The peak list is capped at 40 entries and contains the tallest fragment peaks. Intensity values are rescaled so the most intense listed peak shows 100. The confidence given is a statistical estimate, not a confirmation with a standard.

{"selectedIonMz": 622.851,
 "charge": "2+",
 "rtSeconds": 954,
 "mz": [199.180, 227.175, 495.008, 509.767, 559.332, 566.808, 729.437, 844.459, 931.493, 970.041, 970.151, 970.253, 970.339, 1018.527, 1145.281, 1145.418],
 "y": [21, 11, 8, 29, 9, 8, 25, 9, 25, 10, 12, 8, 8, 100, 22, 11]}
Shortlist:
  LLSSDAVQQRK	very high, 99%
PTMs: none
Elemental formula: C52H93N17O18
Matched intensity: 72%
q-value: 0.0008
From protein: non-specific serine/threonine protein kinase (SS50377_17399, V6LEN4)
Neutral mass: 1243.687 Da
Marked peaks: 199.180 = a2, 227.175 = b2, 509.767 = y9²⁺, 559.332 = y4, 729.437 = y6, 844.459 = y7, 931.493 = y8, 1018.527 = y9

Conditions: The specimen is from Spironucleus salmonicida. Conditions of this sample: extract: native anti-HA co-immunoprecipitation eluate. Cleaved with trypsin. Acquisition instrument: Orbitrap Fusion Lumos.